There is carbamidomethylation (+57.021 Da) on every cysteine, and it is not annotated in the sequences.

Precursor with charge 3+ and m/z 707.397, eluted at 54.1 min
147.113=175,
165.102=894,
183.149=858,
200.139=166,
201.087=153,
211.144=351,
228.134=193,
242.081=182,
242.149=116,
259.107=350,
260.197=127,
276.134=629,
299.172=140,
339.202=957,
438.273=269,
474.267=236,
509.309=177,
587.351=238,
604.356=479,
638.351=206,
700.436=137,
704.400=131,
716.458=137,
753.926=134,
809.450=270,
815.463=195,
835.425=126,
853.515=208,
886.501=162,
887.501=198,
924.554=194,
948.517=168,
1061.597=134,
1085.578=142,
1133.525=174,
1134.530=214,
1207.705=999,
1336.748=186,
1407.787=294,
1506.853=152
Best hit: FQPIQVAEPSVAHTIEILK - 99%
Calculated monoisotopic mass: 2119.1677 Da | Intensity explained: 55% | Backbone bonds with an ion: 10 of 18 | From protein: ATP-dependent protease, Hsp 100, part of multi-chaperone system with DnaK, DnaJ, and GrpE (clpB, Q0RB85) | Protein positions: 339-357 | Taxon: Frankia alni | Measured neutral mass: 2119.169 Da | Order taken from the database: F1-Q2, P3-Q5, P9-V11, T14-I17
Ions assigned:
y1: 147.113
y2: 260.197
y6: 716.458
y7: 853.515
y8: 924.554
y11: 1207.705
y11²⁺: 604.356
y12: 1336.748
y13: 1407.787
y13²⁺: 704.400
y14: 1506.853
y14²⁺: 753.926
b2: 276.134
y15-NH3²⁺: 809.450
b2-NH3: 259.107
int. QVA: 299.172
int. QPI: 339.202
int. PIQV: 438.273
int. PIQVA: 509.309
int. PIQVAE: 638.351

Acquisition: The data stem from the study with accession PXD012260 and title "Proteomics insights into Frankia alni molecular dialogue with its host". The origin of the sample is Frankia alni ACN14a. Sample details: strain: ACN14a. The proteins underwent trypsin digestion. Instrument | Q Exactive.